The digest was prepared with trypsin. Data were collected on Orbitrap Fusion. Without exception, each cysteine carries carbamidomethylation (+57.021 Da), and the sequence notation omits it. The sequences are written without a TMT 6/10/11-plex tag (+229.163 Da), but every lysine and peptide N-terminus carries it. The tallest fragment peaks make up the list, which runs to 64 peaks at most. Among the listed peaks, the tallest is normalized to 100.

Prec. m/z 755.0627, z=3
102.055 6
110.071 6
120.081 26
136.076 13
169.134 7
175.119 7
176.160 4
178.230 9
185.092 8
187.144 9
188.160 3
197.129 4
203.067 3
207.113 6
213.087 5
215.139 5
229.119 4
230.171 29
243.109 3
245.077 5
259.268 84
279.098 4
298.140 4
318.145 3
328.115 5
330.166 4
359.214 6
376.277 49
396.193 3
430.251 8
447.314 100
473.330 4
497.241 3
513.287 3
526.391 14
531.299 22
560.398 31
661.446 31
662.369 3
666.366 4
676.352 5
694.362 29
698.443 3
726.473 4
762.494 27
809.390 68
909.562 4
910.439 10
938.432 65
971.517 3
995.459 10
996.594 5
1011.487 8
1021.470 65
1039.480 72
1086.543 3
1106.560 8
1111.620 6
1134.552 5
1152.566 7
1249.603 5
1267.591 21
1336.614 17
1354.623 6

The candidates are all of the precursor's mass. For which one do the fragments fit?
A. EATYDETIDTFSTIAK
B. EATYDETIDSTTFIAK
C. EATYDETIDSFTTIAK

C, that is, EATYDETIDSFTTIAK.

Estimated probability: 99%
Ions assigned:
| m/z | ion |
|---|---|
| 447.314 | y2 |
| 1039.480 | b7 |
| 809.390 | b5 |
| 1021.470 | b7-18 |
| 938.432 | b6 |
| 376.277 | y1 |
| 560.398 | y3 |
| 661.446 | y4 |
| 694.362 | b4 |
| 230.171 | whole tag |
| 762.494 | y5 |
| 120.081 | F immonium |
| 531.299 | b3 |
| 1267.591 | b9 |
| 1336.614 | b10-18 |
| 136.076 | Y immonium |
| 910.439 | a6 |
| 187.144 | int(TI-28) |
| 1011.487 | a7 |
| 430.251 | b2 |
| 1152.566 | b8 |
| 1111.620 | y8 |
| 359.214 | b1 |
| 1354.623 | b10 |
| 102.055 | E immonium |
| 215.139 | int(TI) |
| 245.077 | int(DE) |
| 1134.552 | b8-18 |
| 676.352 | b4-18 |
| 996.594 | y7 |
| 197.129 | int(TI-18) |
| 229.119 | int(ID) |
| 666.366 | a4 |
| 909.562 | y6 |
| 279.098 | int(YD) |
| 330.166 | int(TID) |
| 513.287 | b3-18 |
| 203.067 | int(DS) |